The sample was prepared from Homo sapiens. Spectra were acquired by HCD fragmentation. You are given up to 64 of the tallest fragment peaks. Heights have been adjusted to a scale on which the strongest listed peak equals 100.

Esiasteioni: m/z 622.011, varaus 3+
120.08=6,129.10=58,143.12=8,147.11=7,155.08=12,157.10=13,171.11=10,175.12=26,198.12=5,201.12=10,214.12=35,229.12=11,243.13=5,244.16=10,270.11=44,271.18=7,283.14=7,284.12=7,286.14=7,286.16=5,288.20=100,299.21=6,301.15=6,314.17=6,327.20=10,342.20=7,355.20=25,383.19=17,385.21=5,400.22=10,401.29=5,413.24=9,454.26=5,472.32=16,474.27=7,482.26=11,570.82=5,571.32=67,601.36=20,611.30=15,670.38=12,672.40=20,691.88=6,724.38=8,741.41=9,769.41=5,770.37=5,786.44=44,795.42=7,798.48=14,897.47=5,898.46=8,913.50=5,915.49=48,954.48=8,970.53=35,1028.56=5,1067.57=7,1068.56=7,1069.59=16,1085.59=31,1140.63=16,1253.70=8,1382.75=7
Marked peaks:
- y1+, 175.12
- y2+, 288.20
- y4+, 474.27
- y5+, 571.32
- y5++, 286.16
- y6+, 670.38
- y7+, 798.48
- y8+, 913.50
- y9+, 970.53
- y10+, 1069.59
- y11+, 1140.63
- y11++, 570.82
- y12+, 1253.70
- y13+, 1382.75
- y13++, 691.88
- y14++, 741.41
- b2+, 155.08
- b3+, 270.11
- b4+, 383.19
- b5+, 482.26
- b6+, 611.30
- b7+, 724.38
- b8+, 795.42
- y2-NH3+, 271.18
- a4+, 355.20
- a5+, 454.26
- int VG-CO, 129.10
- int AV-CO, 143.12
- int VG, 157.10
- int AV, 171.11
- int DI-CO, 201.12
- int DI, 229.12
- int EI, 243.13
- int PAD, 284.12
- int GDI, 286.14
- int GDK, 301.15
- int EIA, 314.17
- int IVE, 342.20
- int GDIV, 385.21
- int VGDK, 400.22
- int VEIA, 413.24
Hits:
1. PGDIVEIAVGDKVPADIR	99%
Modifications: none
Matched intensity: 67%
From protein: Sarcoplasmic/endoplasmic reticulum calcium ATPase 2 (ATP2A2, P16615)
Neutral mass: 1863.011 Da
Residues whose order the peaks leave open: P1-G2, A15-D16